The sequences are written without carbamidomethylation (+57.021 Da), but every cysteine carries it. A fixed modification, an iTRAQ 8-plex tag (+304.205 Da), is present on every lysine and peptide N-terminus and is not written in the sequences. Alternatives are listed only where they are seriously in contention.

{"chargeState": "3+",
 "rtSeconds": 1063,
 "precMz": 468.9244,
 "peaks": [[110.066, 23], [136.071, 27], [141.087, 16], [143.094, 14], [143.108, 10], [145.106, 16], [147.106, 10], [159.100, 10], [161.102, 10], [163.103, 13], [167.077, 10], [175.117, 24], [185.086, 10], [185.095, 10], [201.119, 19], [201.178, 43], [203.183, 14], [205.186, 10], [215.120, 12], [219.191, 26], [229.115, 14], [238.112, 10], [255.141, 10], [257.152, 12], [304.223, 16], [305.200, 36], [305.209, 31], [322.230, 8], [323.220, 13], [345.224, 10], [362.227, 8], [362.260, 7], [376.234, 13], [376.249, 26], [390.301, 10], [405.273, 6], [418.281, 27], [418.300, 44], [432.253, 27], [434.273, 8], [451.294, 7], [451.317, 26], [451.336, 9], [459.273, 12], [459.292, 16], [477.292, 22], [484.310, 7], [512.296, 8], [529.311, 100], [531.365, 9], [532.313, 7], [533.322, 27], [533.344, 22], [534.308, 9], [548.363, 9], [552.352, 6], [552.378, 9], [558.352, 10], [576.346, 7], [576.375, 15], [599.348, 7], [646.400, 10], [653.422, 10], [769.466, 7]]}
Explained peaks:
- y1, 175.117
- intact tag, 305.209
- y3, 345.224
- a1, 390.301
- b1, 418.300
- y4, 432.253
- y5, 529.311
- b2, 533.322
- b3, 646.400
Putative IDs:
- LDLDDPSAVR	99%
Mods: only the fixed ones
Formula: C53[13C]7H101N16[15N]O21
Error: -3.5 ppm
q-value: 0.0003

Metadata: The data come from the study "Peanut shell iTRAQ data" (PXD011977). In terms of species, the sample is from Arachis hypogaea. Sample conditions: run type: fraction series; material: shell; extract: high-pH reversed-phase peptide fraction; itraq channels: mixed treatment conditions. Protease for the digest: trypsin. Acquired on TripleTOF 5600.